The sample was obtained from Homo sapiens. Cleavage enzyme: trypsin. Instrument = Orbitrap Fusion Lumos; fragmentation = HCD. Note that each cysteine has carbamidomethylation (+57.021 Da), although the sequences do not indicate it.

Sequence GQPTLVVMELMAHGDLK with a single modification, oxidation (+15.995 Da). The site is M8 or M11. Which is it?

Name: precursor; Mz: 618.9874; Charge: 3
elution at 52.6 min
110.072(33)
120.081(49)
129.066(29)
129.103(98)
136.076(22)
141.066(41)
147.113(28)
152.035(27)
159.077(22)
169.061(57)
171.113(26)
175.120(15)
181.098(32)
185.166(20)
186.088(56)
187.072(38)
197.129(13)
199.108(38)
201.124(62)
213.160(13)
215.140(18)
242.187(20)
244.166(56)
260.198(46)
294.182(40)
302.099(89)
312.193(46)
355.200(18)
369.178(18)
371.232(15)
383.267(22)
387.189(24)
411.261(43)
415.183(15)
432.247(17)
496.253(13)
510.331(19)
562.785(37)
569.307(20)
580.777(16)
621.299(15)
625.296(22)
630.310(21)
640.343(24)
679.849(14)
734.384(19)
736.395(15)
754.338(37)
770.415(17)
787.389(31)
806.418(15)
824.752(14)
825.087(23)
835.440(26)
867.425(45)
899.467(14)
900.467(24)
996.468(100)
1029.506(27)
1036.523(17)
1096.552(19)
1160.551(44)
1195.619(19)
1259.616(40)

There is a fit between y_8 at 900.467 and y_9 at 1029.506 and M11, and none between y_8 at 900.467 and y_9 at 1029.506 and M8. Localized to M11: GQPTLVVMELM(+15.99)AHGDLK.

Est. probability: 0.99
Assignments:
y_1: 147.113
y_2: 260.198
y_4: 432.247
y_5: 569.307
y_6: 640.343
y_8: 900.467
y_9: 1029.506
y_10: 1160.551
y_10²⁺: 580.777
y_11: 1259.616
y_11²⁺: 630.310
y_12²⁺: 679.849
y_13²⁺: 736.395
y_15²⁺: 835.440
y_16²⁺: 899.467
b_2: 186.088
y_1-H2O: 129.103
y_2-H2O: 242.187
y_10-CH4SO: 1096.552
y_11-CH4SO: 1195.619
b_2-NH3: 169.061
int. PTL-H2O: 294.182
int. PTL: 312.193
int. PTLV: 411.261
int. PTLVV: 510.331
imm(H): 110.072